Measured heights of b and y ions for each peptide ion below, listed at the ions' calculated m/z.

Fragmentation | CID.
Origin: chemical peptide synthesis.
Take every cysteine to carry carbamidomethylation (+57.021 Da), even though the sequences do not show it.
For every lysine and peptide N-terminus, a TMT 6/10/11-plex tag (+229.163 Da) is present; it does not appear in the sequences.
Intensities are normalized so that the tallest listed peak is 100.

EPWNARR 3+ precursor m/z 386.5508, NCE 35
166.114	2	y2 2+
175.119	38	y1
201.632	8	y3 2+
258.654	6	y4 2+
331.220	17	y2
351.693	44	y5 2+
359.213	92	b1
400.220	100	y6 2+
402.257	9	y3
456.266	43	b2
492.267	59	b6 2+
516.300	12	y4
642.345	10	b3
756.388	3	b4
799.432	1	y6
827.425	2	b5

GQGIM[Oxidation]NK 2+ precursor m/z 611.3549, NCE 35
287.192	14	b1
375.723	8	y4 2+
376.276	65	y1
404.233	10	y5 2+
415.250	59	b2
468.263	16	y6 2+
472.272	35	b3
490.319	47	y2
585.356	100	b4
637.354	39	y3
732.391	27	b5
750.438	16	y4
807.460	51	y5
846.434	51	b6
935.518	24	y6

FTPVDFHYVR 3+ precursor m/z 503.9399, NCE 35
175.119	5	y1
274.187	14	y2
361.193	100	y5 2+
377.239	3	b1
418.706	9	y6 2+
437.251	56	y3
468.240	2	y7 2+
478.286	31	b2
516.767	3	y8 2+
537.284	17	b7 2+
567.291	2	y9 2+
574.310	26	y4
575.339	9	b3
618.816	5	b8 2+
668.350	7	b9 2+
674.407	9	b4
721.378	8	y5
789.434	64	b5
836.405	16	y6
935.473	1	y7
936.503	13	b6

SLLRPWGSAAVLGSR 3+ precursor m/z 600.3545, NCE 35
175.119	7	y1
262.151	1	y2
301.685	3	y6 2+
317.202	9	b1
319.172	8	y3
350.239	61	b4 2+
380.719	8	y8 2+
398.766	3	b5 2+
409.230	1	y9 2+
430.286	47	b2
432.257	19	y4
491.805	4	b6 2+
502.270	1	y10 2+
520.316	5	b7 2+
531.325	16	y5
543.370	30	b3
550.796	11	y11 2+
563.832	9	b8 2+
599.351	1	b9 2+
602.362	12	y6
628.847	5	y12 2+
634.869	100	b10 2+
673.399	19	y7
684.404	89	b11 2+
685.389	72	y13 2+
699.471	9	b4
740.945	70	b12 2+
741.931	20	y14 2+
760.431	22	y8
769.456	36	b13 2+
796.524	1	b5
812.972	43	b14 2+
817.453	46	y9
1003.532	8	y10
1100.585	49	y11
1268.731	3	b10
1367.800	3	b11

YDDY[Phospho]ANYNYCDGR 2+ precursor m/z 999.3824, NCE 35
347.167	3	y3
392.656	1	y6 2+
393.234	10	b1
507.198	12	y4
508.260	52	b2
623.287	100	b3
670.261	18	y5
784.304	23	y6
866.317	15	b4
937.354	19	b5
947.368	22	y7
1051.397	21	b6
1061.411	12	y8
1132.448	13	y9
1214.460	22	b7
1328.503	22	b8
1375.477	66	y10
1490.504	36	y11
1491.567	32	b9
1605.531	13	y12
1651.597	5	b10
1766.624	43	b11
1823.646	5	b12

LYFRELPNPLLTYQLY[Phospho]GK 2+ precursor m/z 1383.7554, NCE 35
433.297	11	y2
506.318	8	b2
653.386	7	b3
676.327	19	y3
680.385	1	b9 2+
736.927	3	b10 2+
752.904	1	y10 2+
789.411	22	y4
793.469	6	b11 2+
809.487	22	b4
843.993	3	b12 2+
917.469	2	y5
925.524	2	b13 2+
938.530	51	b5
979.516	1	y14 2+
989.554	15	b14 2+
1046.096	14	b15 2+
1051.614	73	b6
1057.566	8	y15 2+
1080.533	35	y6
1131.100	7	y16 2+
1148.667	9	b7
1167.610	6	b16 2+
1181.581	66	y7
1196.121	18	b17 2+
1212.632	9	y17 2+
1262.709	100	b8
1294.665	32	y8
1359.762	5	b9
1407.749	12	y9
1472.846	36	b10
1504.801	56	y10
1585.930	72	b11
1618.844	16	y11
1686.978	24	b12
1715.897	52	y12
1828.981	12	y13
1850.041	24	b13
1958.024	1	y14
1978.100	20	b14

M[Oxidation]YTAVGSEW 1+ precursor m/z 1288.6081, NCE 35
377.206	6	b1
540.269	17	b2
577.262	49	y5
641.317	40	b3
648.299	79	y6
712.354	69	b4
749.346	9	y7
811.422	100	b5
868.444	27	b6
912.410	5	y8
955.476	31	b7
1084.518	92	b8

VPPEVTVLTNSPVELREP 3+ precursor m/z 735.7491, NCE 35
245.113	3	y2
329.239	24	b1
371.708	1	y6 2+
401.214	62	y3
420.235	5	y7 2+
426.291	2	b2
463.751	3	y8 2+
514.298	40	y4
520.772	3	y9 2+
523.344	5	b3
571.296	11	y10 2+
627.838	13	y11 2+
643.341	28	y5
652.387	13	b4
677.372	12	y12 2+
727.896	17	y13 2+
742.409	3	y6
751.455	5	b5
839.462	41	y7
852.503	6	b6
926.494	20	y8
939.004	2	y17 2+
951.571	19	b7
981.067	86	b16 2+
1040.537	10	y9
1045.588	100	b17 2+
1064.655	12	b8
1141.585	13	y10
1165.703	4	b9
1254.669	4	y11
1279.746	6	b10
1366.778	11	b11

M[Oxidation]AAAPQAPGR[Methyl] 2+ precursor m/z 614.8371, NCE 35
189.135	15	y1
246.156	2	y2
343.209	31	y3
377.206	34	b1
414.246	24	y4
426.738	5	y9 2+
448.243	21	b2
519.280	36	b3
542.305	3	y5
590.317	77	b4
639.357	100	y6
687.370	2	b5
710.394	46	y7
781.432	34	y8
815.428	41	b6
852.469	68	y9
886.465	89	b7
983.518	2	b8
1040.540	27	b9

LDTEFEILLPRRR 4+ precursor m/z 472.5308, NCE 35
175.119	2	y1
270.852	2	y6 3+
292.691	3	y4 2+
308.547	4	y7 3+
331.220	2	y2
343.254	2	b1
349.233	15	y5 2+
351.561	2	y8 3+
400.584	80	y9 3+
405.775	41	y6 2+
443.598	2	y10 3+
458.281	10	b2
462.317	57	y7 2+
515.623	2	y12 3+
526.838	82	y8 2+
559.329	14	b3
571.668	1	b12 3+
600.372	100	y9 2+
664.893	3	y10 2+
688.371	50	b4
835.440	7	b5
964.482	6	b6

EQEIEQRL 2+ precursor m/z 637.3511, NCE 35
359.213	12	b1
416.262	68	y3
487.271	9	b2
545.304	6	y4
571.804	26	b7 2+
616.314	44	b3
658.388	18	y5
729.398	35	b4
787.431	6	y6
858.441	100	b5
915.489	12	y7
986.499	12	b6

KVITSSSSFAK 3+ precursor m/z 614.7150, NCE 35
188.642	1	y1 2+
294.218	18	b1 2+
343.752	32	b2 2+
376.276	46	y1
400.294	44	b3 2+
447.313	68	y2
450.818	57	b4 2+
471.758	2	y7 2+
494.334	52	b5 2+
522.282	3	y8 2+
537.850	80	b6 2+
578.824	7	y9 2+
581.366	100	b7 2+
587.428	39	b1
594.381	93	y3
624.882	43	b8 2+
681.413	49	y4
686.497	9	b2
698.416	38	b9 2+
733.935	18	b10 2+
768.445	43	y5
799.581	13	b3
855.477	20	y6
900.628	5	b4
942.509	21	y7
987.660	3	b5
1043.557	23	y8
1074.692	6	b6
1156.641	5	y9
1161.724	1	b7
1248.756	1	b8
1255.710	2	y10

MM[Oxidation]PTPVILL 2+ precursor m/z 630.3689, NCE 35
245.186	16	y2
358.270	8	y3
508.246	100	b2
554.391	14	y5
706.347	16	b4
902.468	24	b6
1015.552	43	b7